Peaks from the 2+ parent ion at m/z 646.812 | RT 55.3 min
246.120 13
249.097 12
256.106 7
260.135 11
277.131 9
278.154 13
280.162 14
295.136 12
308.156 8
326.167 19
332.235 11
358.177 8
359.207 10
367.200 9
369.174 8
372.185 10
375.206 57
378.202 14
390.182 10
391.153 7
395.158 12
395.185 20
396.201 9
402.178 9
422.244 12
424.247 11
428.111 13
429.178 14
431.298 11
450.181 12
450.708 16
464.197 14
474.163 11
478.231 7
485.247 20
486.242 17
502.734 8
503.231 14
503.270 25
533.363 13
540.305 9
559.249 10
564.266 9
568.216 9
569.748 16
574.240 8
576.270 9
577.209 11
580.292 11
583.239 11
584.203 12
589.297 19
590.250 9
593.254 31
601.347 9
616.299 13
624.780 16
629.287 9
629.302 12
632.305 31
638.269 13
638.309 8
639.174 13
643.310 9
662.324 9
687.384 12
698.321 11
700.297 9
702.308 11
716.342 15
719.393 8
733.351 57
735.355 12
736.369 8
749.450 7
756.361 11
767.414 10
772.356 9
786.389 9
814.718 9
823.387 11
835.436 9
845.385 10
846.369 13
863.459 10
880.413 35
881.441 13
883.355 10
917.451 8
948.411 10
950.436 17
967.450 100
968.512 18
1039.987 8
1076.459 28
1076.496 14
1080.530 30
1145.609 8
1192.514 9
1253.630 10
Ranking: {"DPLSFTEQPMK": "near certain"}
Mods: none | Formula: C57H89N13O19S | Theoretical neutral mass: 1291.6118 Da | Matched intensity: 36% | Bond coverage: 9 of 10 | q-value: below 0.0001 | Observed mass: 1291.609 Da | Order not shown by the fragments: M10-K11
Assigned peaks: 278.154 is y2, 375.206 is y3, 503.270 is y4, 632.305 is y5, 733.351 is y6, 880.413 is y7, 967.450 is y8, 1080.530 is y9, 589.297 is y10^2, 326.167 is b3, 358.177 is y3-17, 486.242 is y4-17, 716.342 is y6-17, 950.436 is y8-17, 580.292 is y10-18^2, 308.156 is b3-18, 395.185 is b4-18, 643.310 is b6-18, 772.356 is b7-18, 638.309 is parent-17^2

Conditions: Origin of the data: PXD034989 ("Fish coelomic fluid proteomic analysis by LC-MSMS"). The digestion used trypsin. Run on timsTOF Pro.